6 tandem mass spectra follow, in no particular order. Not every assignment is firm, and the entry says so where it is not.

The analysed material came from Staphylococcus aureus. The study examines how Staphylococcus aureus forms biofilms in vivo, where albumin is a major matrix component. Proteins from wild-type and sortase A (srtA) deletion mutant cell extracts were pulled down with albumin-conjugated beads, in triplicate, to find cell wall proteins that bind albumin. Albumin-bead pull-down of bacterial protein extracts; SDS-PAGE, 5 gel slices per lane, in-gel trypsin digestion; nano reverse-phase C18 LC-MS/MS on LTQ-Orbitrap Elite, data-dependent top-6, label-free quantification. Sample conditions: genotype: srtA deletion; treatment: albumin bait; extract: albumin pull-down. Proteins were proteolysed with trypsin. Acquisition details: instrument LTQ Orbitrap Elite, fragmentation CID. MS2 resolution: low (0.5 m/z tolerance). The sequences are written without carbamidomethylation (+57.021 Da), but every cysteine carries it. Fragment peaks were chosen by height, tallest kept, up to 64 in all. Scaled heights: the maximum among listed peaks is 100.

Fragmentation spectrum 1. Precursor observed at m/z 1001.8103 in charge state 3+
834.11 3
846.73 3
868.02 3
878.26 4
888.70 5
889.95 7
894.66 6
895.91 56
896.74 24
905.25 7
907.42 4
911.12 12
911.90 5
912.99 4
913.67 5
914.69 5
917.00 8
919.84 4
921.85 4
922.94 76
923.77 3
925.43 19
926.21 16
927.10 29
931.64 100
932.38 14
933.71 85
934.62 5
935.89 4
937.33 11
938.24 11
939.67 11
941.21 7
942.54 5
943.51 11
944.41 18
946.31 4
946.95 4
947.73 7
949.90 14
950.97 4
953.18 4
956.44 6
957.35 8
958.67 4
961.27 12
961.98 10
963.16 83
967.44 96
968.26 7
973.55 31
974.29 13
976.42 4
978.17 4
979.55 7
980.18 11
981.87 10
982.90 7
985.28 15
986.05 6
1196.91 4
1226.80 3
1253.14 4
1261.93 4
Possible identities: no confident match

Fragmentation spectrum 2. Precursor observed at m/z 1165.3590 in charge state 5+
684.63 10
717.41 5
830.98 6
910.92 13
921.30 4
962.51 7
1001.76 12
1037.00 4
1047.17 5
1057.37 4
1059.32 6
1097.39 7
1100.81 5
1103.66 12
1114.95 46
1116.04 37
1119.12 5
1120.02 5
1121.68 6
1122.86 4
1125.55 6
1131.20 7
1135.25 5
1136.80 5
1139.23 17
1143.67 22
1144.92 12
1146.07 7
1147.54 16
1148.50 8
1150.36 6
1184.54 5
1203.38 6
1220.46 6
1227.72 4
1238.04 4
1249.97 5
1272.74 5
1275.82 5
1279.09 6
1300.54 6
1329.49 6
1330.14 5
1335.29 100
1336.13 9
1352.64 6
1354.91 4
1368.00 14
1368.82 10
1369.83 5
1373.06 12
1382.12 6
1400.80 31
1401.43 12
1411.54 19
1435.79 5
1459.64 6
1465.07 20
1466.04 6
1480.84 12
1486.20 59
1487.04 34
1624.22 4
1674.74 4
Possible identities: no reliable match

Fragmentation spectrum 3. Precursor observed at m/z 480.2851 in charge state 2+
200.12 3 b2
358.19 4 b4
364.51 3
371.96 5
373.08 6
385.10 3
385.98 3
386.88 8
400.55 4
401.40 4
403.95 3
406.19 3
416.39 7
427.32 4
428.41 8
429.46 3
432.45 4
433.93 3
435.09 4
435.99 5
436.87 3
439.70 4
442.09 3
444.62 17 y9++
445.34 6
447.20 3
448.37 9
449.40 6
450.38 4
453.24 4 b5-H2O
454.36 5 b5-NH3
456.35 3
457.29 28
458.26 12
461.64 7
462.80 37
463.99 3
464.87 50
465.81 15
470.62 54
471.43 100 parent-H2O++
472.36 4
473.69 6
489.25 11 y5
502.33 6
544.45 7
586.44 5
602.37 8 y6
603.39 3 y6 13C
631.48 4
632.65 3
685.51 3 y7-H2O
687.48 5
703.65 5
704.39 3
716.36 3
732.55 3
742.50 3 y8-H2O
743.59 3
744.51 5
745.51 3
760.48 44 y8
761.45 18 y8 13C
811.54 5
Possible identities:
  AKGTIGSGLR, 95%
Explained intensity: 36%
Backbone bonds with an ion: 4 of 9

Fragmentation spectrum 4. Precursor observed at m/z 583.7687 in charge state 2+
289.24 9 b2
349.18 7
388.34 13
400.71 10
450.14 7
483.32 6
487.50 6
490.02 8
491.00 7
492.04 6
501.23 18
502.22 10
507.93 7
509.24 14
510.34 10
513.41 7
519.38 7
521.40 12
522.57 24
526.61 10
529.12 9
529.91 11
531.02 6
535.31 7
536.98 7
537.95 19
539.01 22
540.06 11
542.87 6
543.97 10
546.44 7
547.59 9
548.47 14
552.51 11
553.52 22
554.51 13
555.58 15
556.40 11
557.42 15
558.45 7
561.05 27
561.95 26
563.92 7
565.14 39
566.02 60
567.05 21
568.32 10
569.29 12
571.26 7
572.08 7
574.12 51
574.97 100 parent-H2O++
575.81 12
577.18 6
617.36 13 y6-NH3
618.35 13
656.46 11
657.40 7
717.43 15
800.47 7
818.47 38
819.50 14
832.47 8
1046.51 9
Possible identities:
  QCPM[Oxidation]SGTTIR, 30%
  something unlisted, 70%

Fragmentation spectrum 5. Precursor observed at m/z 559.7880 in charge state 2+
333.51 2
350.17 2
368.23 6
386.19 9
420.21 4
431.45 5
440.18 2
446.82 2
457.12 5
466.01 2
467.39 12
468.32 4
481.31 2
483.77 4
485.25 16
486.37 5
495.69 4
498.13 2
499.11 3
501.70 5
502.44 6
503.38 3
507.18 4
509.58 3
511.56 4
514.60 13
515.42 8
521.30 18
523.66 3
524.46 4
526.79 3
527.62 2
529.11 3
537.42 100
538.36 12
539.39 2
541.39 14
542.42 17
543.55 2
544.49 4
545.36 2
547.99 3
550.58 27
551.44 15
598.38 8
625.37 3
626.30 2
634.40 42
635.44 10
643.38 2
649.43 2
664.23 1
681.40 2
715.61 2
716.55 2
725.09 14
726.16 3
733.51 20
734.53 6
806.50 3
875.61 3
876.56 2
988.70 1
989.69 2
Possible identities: unidentified

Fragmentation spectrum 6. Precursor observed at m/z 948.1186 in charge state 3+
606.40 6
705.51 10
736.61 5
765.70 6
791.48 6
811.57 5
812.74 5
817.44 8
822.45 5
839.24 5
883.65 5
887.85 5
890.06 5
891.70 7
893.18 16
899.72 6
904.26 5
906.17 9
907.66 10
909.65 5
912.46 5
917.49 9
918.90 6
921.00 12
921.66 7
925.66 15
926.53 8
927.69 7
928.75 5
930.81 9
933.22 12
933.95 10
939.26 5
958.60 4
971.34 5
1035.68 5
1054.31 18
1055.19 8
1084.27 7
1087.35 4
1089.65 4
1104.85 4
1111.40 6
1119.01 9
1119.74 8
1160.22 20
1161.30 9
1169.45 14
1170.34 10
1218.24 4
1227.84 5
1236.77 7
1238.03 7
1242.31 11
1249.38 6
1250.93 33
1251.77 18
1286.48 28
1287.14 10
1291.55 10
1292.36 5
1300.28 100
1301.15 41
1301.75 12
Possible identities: unassigned